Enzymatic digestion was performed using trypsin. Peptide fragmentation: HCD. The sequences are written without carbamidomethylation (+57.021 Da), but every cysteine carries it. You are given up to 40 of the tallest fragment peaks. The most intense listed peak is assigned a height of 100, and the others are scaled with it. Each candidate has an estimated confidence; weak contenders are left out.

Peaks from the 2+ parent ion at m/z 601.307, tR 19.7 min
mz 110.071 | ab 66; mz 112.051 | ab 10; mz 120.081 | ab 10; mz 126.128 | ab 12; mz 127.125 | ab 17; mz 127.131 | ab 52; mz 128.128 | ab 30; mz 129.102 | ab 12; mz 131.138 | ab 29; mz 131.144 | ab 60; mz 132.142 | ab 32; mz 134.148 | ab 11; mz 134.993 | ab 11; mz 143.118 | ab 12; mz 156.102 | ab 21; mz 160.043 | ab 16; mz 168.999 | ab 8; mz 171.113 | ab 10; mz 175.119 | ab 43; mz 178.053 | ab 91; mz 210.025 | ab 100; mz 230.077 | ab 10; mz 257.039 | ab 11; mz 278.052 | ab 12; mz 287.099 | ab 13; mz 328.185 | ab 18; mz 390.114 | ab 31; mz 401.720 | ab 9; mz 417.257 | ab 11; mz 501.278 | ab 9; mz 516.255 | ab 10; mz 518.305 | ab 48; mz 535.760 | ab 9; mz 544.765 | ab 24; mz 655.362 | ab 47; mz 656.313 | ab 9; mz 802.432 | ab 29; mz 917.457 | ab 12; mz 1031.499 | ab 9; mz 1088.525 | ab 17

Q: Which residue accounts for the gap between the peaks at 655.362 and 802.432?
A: The distance between the peaks is 147.070, which fits the residue mass of phenylalanine (F), 147.068.

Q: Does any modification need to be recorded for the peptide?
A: No, none.

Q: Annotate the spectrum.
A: imm. H 110.07 | y4 518.31 | y5 655.36 | y1 175.12 | y6 802.43 | y9++ 544.77 | y5++ 328.19 | y9 1088.53 | internal GND 287.10 | y7 917.46 | a2 143.12 | y3 417.26 | b2 171.11 | y8++ 516.26 | imm. F 120.08 | y9-H2O++ 535.76 | y6++ 401.72 | y4-NH3 501.28 | y8 1031.50

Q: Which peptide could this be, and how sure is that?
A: LGNDFHTNKR (confident)

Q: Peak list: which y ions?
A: y1, y3, y4, y5, y6, y7, y8 and y9.

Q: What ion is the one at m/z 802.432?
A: Peak at m/z 802.432, assigned y6: the last 6 residues (FHTNKR), charge 1+.

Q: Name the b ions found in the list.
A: b2.